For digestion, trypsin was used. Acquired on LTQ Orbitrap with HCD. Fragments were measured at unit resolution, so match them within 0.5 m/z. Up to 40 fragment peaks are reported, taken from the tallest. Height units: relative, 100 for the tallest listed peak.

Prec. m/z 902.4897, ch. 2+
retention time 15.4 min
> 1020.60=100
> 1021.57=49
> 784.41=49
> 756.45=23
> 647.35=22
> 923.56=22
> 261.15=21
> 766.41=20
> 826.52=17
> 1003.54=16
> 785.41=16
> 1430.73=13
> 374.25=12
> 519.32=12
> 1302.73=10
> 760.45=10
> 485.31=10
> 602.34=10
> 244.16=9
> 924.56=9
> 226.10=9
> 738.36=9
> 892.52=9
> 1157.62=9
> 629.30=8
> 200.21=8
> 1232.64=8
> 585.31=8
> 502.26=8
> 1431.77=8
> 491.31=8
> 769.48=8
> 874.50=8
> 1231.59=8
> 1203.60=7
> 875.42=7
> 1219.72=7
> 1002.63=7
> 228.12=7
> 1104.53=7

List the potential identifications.
#1 AKSSTATHPPGPAVQLNK (confidence 99%)

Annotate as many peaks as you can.
261.15: y(2); 502.26: y(4); 769.48: y(7); 826.52: y(8); 923.56: y(9); 1020.60: y(10); 1157.62: y(11); 200.21: b(2); 647.35: b(7); 784.41: b(8); 1203.60: b(13); 602.34: b(13)^2; 1302.73: b(14); 244.16: y(2)-NH3; 485.31: y(4)-NH3; 1002.63: y(10)-H2O; 1003.54: y(10)-NH3; 629.30: b(7)-H2O; 766.41: b(8)-H2O; 756.45: a(8); 1104.53: a(12); 374.25: y(3) or b(4); 1430.73: b(15) or y(14); 785.41: b(8) isotope; 924.56: y(9) isotope; 1021.57: y(10) isotope